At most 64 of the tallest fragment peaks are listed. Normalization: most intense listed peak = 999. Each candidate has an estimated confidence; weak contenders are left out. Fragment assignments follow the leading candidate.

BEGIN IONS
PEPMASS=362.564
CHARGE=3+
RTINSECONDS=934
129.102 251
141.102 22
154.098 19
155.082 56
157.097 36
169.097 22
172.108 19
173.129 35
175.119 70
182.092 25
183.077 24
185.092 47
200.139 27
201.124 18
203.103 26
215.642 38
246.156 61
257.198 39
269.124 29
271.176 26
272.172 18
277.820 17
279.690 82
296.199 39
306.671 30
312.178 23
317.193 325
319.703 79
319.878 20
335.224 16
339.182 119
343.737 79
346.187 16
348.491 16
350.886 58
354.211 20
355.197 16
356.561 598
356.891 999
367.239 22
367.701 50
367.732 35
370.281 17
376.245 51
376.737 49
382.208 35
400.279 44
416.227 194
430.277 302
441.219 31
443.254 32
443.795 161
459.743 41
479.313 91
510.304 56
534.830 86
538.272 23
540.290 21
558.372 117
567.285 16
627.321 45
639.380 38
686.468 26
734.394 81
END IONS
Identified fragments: y1 +R 175.119; y2 +A 246.156; y3 +A 317.193; y4 +L 430.277; y4 2+ 215.642; y5 +K 558.372; y5 2+ 279.690; y6 +K 686.468; y6 2+ 343.737; y7 2+ +L 400.279; y8 2+ +S 443.795; y8 3+ 296.199; y9 2+ +A 479.313; y9 3+ 319.878; y5-NH3 2+ 271.176; y6-NH3 2+ 335.224; b2-H2O 182.092; b2-NH3 183.077; b3-H2O 269.124; b4-H2O 382.208; b5-H2O 510.304; b6-NH3 639.380; b6-H2O 2+ 319.703; b7-H2O 2+ 376.245; b7-NH3 2+ 376.737; a2 172.108; precursor-H2O 3+ 356.561; precursor-NH3 3+ 356.891; int SL-CO 173.129; int SL 201.124; int KK 257.198; int LKK 370.281
Potential peptides:
1) QASLKKLAAR [firm]
Elemental formula: C47H88N16O13 | Monoisotopic mass: 1084.6717 Da | Cleavages seen: 9 of 9 | Neutral mass: 1084.670 Da

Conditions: Fragmentation | HCD. The sample consists of synthetic peptides.